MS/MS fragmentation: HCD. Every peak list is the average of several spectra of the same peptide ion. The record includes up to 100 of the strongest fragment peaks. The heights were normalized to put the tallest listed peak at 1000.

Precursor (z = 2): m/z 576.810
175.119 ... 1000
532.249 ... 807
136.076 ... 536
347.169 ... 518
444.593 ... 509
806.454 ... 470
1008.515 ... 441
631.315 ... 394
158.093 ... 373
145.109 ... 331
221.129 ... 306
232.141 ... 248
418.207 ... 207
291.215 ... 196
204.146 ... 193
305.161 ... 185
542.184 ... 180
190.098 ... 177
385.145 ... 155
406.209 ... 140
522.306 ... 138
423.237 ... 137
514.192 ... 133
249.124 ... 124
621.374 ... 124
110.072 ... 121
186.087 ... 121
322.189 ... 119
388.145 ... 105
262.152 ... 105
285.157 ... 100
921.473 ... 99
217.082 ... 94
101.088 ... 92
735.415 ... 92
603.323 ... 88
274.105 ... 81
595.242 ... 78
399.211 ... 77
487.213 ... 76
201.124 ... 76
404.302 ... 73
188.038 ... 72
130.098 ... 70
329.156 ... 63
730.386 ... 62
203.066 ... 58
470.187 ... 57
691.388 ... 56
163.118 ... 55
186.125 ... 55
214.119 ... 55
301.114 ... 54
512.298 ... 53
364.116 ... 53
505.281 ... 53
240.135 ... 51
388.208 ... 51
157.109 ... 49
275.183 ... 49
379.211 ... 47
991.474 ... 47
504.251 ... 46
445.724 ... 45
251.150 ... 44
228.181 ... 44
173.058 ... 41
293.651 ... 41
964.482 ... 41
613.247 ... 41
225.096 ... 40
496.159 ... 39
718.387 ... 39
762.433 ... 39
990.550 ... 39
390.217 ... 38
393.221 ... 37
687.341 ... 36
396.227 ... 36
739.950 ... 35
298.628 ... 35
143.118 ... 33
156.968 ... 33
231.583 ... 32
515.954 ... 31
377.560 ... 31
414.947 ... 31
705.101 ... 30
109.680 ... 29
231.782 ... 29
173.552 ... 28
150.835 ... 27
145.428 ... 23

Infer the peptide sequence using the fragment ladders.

For precursor m/z 576.810 and charge 2+: neutral mass 1151.605 Da.

Reading from the C-terminal end, the y series starts at water plus a proton (19.018):
y1 175.119: +156.101 = R
y2 322.189: +147.070 = F
y3 423.237: +101.048 = T
y4 522.306: +99.069 = V
y5 621.374: +99.068 = V
y6 735.415: +114.041 = N
y7 806.454: +71.039 = A
y8 921.473: +115.019 = D
MH+ minus the last y ion: 231.14 = S with the terminal +144.10

The b series goes from the N-terminus, and its starting value is a proton (1.007):
b1 232.141: +231.134 = S with the terminal +144.10
b2 347.169: +115.028 = D
b3 418.207: +71.038 = A
b4 532.249: +114.042 = N
b5 631.315: +99.066 = V
b6 730.386: +99.071 = V
Gap from the last b ion to MH+ - H2O: 404.22 = a gap of unknown composition

[iTRAQ4plex]-SDANVVTFR is the matched peptide, and its calculated mass is 1151.606 Da.

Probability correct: 99%
Fragment matches: whole tag 145.109; y1-H2O 157.109; y1-NH3 158.093; y1 175.119; internal AN 186.087; internal NV-CO 186.125; internal VT 201.124; a1 204.146; internal NV 214.119; internal TF-CO 221.129; b1 232.141; internal TF 249.124; internal ANV 285.157; internal DAN 301.114; y2-NH3 305.161; y2 322.189; b2-H2O 329.156; b2 347.169; y3-NH3 406.209; b3 418.207; y3 423.237; a4 504.251; y4-NH3 505.281; y4 522.306; b4 532.249; a5 603.323; y5 621.374; b5 631.315; y6-NH3 718.387; b6 730.386; y6 735.415; y7 806.454; y8 921.473